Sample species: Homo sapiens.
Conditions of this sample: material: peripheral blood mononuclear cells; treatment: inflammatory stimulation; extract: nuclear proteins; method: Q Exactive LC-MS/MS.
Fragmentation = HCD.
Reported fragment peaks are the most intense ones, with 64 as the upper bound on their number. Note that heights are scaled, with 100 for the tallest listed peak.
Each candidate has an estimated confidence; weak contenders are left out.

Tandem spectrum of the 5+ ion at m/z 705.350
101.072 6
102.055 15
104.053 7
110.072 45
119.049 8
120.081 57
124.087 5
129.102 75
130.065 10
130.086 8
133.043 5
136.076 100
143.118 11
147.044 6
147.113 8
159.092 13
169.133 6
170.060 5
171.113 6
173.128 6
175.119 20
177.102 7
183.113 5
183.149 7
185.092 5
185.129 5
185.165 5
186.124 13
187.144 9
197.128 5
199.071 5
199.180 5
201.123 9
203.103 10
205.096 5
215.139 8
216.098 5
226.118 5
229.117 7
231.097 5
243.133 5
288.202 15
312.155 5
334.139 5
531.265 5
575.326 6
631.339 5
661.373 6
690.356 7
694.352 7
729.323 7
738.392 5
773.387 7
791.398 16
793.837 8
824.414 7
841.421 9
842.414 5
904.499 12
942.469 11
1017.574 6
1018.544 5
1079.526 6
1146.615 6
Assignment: TEEHHLRDYFEEYGKIDTIEIITDRQSGK
P(correct): 90%
Mods: none
Elemental formula: C154H236N42O53
Calculated mass: 3521.7063 Da
Matched intensity: 65%
Cleavages seen: 11 of 28
Precursor neutral mass: 3521.714 Da
Order taken from the database: T1-E2, E3-E11, Y13-I16, D17-I19, R25-G28
Peak annotations:
101.072 6 Q immonium
102.055 15 E immonium
104.053 7 ?
110.072 45 H immonium
119.049 8 ?
120.081 57 F immonium
124.087 5 ?
129.102 75 y(1)-H2O
130.065 10 ?
130.086 8 y(1)-NH3
133.043 5 ?
136.076 100 Y immonium
143.118 11 ?
147.044 6 ?
147.113 8 y(1)
159.092 13 ?
169.133 6 ?
170.060 5 ?
171.113 6 ?
173.128 6 ?
175.119 20 ?
177.102 7 ?
183.113 5 ?
183.149 7 ?
185.092 5 ?
185.129 5 ?
185.165 5 ?
186.124 13 y(2)-H2O
187.144 9 int TI-CO
197.128 5 int TI-H2O
199.071 5 ?
199.180 5 ?
201.123 9 int ID-CO
203.103 10 a(2)
205.096 5 ?
215.139 8 int TI
216.098 5 int QS
226.118 5 ?
229.117 7 int ID
231.097 5 b(2)
243.133 5 int IE
288.202 15 ?
312.155 5 ?
334.139 5 ?
531.265 5 ?
575.326 6 y(5)
631.339 5 ?
661.373 6 ?
690.356 7 y(6)
694.352 7 ?
729.323 7 b(11)(2+)
738.392 5 y(13)(2+)
773.387 7 y(7)-H2O
791.398 16 y(7)
793.837 8 b(12)(2+)
824.414 7 ?
841.421 9 ?
842.414 5 ?
904.499 12 y(8)
942.469 11 ?
1017.574 6 y(9)
1018.544 5 ?
1079.526 6 ?
1146.615 6 y(10)